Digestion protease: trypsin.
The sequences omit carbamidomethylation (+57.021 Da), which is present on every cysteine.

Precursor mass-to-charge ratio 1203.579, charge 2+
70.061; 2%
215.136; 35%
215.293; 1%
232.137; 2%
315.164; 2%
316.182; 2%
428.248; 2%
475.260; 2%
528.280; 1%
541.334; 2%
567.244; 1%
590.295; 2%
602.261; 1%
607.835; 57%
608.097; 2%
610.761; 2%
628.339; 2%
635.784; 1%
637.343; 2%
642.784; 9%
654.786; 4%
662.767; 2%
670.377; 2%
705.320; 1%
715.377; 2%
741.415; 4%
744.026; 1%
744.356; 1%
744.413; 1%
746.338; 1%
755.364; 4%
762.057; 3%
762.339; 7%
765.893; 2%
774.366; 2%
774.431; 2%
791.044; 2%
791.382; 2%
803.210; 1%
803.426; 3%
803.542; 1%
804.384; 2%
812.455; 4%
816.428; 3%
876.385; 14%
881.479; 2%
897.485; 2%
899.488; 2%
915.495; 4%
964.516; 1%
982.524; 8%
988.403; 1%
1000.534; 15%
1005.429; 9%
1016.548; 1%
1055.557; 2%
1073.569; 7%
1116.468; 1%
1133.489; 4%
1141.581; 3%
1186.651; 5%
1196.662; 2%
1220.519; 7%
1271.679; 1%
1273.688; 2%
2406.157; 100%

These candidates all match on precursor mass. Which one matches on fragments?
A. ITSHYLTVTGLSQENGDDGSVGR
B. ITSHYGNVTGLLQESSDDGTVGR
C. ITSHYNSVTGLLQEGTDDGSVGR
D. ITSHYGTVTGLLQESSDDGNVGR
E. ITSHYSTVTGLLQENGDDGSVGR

ITSHYLTVTGLSQENGDDGSVGR, option A. The b and y ions that match come to 22 for A, 2 for B, 5 for C, 3 for D and 13 for E.

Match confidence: confident, 99%
Labelled peaks:
215.136,b2
232.137,y2
475.260,y5
567.244,y11++
590.295,y6
610.761,y12++
628.339,b12-H2O++
637.343,b12++
705.320,y7
715.377,b6
746.338,y15++
762.339,y8
765.893,b14++
816.428,b7
876.385,y9
897.485,b8-H2O
915.495,b8
988.403,y10-NH3
1005.429,y10
1016.548,b9
1055.557,b10-H2O
1073.569,b10
1116.468,y11-NH3
1133.489,y11
1186.651,b11
1220.519,y12
1273.688,b12
2406.157,precursor